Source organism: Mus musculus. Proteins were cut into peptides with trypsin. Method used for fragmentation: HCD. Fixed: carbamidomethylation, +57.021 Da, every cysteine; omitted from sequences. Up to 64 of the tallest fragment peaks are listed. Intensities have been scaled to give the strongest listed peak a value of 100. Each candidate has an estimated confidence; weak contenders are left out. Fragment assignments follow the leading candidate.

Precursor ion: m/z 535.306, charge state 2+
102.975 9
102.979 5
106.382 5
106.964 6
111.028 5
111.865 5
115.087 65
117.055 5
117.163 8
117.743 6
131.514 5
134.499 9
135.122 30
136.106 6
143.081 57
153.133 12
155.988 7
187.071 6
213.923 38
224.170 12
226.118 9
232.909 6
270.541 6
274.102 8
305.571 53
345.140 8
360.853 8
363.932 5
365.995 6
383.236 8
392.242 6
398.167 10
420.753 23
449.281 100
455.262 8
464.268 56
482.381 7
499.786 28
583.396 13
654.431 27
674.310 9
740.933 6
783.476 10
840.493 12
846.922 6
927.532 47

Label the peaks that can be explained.
153.133 y1 +K[Label:13C(6)] | 224.170 y2 +A | 449.281 y4 +PQ | 583.396 y5 +K[Label:13C(6)] | 654.431 y6 +A | 783.476 y7 +E | 392.242 y7^2 | 840.493 y8 +G | 420.753 y8^2 | 927.532 y9 +S | 464.268 y9^2 | 499.786 y10^2 +A | 143.081 b2 +AA | 135.122 y1-18 | 136.106 y1-17 | 383.236 y7-18^2 | 455.262 y9-18^2 | 398.167 b5-18 | 115.087 a2 | 187.071 int. GE | 226.118 int. PQ | 274.102 int. SGE | 345.140 int. ASGE

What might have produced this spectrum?
* AASGEAK[Label:13C(6)]PQAK[Label:13C(6)] (very strong, 99%)

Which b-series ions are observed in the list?
b2.

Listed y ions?
y1, y2, y4, y5, y6, y7, y8, y9 and y10.

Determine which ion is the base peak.
The peak at m/z 449.281 is y4: the last 4 residues (PQAK), charge 1+.

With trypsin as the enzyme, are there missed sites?
No site was missed.